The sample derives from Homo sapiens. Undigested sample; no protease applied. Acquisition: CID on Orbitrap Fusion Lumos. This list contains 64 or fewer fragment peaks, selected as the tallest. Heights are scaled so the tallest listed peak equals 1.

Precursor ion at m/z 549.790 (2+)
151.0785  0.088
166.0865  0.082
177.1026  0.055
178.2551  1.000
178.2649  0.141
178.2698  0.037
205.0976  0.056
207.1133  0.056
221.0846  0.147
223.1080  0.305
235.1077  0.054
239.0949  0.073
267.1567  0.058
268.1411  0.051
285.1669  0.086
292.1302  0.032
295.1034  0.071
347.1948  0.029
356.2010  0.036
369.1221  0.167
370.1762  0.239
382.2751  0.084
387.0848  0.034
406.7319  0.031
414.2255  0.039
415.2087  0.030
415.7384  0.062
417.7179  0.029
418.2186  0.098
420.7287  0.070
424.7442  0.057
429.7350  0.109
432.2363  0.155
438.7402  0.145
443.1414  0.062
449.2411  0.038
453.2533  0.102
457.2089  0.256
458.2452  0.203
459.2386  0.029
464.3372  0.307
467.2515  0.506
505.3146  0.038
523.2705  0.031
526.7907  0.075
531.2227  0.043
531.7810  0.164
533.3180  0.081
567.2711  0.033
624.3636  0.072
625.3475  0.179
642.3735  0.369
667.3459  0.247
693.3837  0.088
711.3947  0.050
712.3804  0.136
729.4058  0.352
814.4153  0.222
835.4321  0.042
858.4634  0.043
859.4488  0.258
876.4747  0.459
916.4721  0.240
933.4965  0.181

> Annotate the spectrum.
{"y1 +F": 166.0865, "y2 +G": 223.1080, "y3 +F": 370.1762, "y4 +S": 457.2089, "y6 +PL": 667.3459, "y7 +F": 814.4153, "b2 +QR": 285.1669, "b3 +F": 432.2363, "b5 +PL": 642.3735, "b6 +S": 729.4058, "b7 +F": 876.4747, "b7^2+": 438.7402, "b8 +G": 933.4965, "b8^2+": 467.2515, "y2-H2O": 205.0976, "b2-H2O": 267.1567, "b2-NH3": 268.1411, "b3-H2O": 414.2255, "b3-NH3": 415.2087, "b5-H2O": 624.3636, "b5-NH3": 625.3475, "b6-H2O": 711.3947, "b6-NH3": 712.3804, "b6-H2O^2+": 356.2010, "b7-H2O": 858.4634, "b7-NH3": 859.4488, "b7-H2O^2+": 429.7350, "b8-NH3": 916.4721, "b8-H2O^2+": 458.2452, "int SF-CO": 207.1133, "int SF": 235.1077, "int SFG": 292.1302}

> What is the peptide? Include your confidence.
{"QRFPLSFGF": "high, 99%"}